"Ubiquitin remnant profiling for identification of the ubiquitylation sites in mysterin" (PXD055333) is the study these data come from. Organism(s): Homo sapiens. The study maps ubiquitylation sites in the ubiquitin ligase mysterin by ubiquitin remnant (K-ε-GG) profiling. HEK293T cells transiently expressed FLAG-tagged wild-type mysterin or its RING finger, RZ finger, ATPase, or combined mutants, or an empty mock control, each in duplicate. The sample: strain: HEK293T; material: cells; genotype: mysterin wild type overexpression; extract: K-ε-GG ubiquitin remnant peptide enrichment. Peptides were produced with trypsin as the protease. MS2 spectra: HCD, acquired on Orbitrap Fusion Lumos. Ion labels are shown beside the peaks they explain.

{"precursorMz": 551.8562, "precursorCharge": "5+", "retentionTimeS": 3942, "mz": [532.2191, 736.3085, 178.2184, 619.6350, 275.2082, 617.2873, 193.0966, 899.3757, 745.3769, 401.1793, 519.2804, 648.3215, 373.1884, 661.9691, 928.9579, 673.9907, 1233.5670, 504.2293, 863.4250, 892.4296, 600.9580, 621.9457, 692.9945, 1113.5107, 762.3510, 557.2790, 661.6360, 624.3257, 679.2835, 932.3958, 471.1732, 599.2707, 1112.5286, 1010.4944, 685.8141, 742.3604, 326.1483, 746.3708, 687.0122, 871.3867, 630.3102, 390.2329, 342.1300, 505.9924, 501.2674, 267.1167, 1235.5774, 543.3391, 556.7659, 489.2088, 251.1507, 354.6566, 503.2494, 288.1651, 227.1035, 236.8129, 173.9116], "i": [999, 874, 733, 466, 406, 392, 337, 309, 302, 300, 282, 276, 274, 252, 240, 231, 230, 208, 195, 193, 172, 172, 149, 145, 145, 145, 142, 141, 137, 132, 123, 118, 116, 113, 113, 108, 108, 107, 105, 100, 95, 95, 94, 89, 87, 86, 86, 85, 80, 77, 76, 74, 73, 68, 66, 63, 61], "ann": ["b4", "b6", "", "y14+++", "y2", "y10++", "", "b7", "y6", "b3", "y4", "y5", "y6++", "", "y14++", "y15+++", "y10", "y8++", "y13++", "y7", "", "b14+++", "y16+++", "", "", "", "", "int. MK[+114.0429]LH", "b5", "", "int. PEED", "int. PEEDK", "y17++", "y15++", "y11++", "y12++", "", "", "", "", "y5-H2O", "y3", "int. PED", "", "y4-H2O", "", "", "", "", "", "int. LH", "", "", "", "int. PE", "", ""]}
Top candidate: DREMFGYMK[+114.0429]LHPEDFPEEDKK, 0.99
PTMs: a diglycine remnant of ubiquitin on K9 | Theoretical neutral mass: 2754.2418 Da | Error: +1.0 ppm | Bond coverage: 16 of 20 | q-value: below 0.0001 | From protein: NADH dehydrogenase [ubiquinone] 1 subunit C2 (NDUFC2, O95298) | Organism: Homo sapiens